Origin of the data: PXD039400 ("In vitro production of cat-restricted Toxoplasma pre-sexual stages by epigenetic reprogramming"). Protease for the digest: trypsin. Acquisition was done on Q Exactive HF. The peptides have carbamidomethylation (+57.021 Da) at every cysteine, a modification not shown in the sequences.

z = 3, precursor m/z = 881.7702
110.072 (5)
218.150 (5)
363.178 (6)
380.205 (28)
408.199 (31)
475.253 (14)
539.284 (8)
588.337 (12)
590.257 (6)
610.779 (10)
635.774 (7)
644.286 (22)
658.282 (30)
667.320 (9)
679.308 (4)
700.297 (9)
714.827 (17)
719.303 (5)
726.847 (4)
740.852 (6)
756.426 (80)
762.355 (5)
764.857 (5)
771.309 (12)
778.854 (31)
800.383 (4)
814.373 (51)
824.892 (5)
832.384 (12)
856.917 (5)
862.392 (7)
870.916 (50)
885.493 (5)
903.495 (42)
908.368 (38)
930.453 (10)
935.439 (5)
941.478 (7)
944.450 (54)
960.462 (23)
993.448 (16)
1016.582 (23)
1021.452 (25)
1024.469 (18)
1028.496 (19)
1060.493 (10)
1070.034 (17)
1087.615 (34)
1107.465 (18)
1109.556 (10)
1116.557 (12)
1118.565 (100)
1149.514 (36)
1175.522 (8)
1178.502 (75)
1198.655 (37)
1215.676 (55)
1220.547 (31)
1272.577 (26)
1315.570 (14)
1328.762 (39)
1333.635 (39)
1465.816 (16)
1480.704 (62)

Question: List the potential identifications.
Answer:
- GAAAHPGAEACNAHIQALFPALGAEAK [90%]

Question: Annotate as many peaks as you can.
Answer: 110.072 = immonium H, 218.150 = y2, 363.178 = internal-AHPG, 380.205 = a5, 408.199 = b5, 475.253 = y5, 539.284 = internal-PALGAE, 588.337 = y6, 658.282 = b14(2+), 714.827 = b15(2+), 756.426 = y8, 762.355 = b9, 778.854 = b16(2+), 814.373 = b17(2+), 870.916 = b18(2+), 903.495 = y9, 935.439 = b19-H2O(2+), 941.478 = y18(2+), 944.450 = b19(2+), 1016.582 = y10, 1028.496 = b21(2+), 1070.034 = y21(2+), 1087.615 = y11, 1107.465 = b12, 1109.556 = y22-H2O(2+), 1118.565 = y22(2+), 1178.502 = b13, 1198.655 = y12-NH3, 1215.676 = y12, 1315.570 = b14, 1328.762 = y13, 1465.816 = y14

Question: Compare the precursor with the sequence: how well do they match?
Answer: The m/z calculates to 881.7747, so the error is -5.1 ppm.

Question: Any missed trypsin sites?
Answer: Zero missed sites.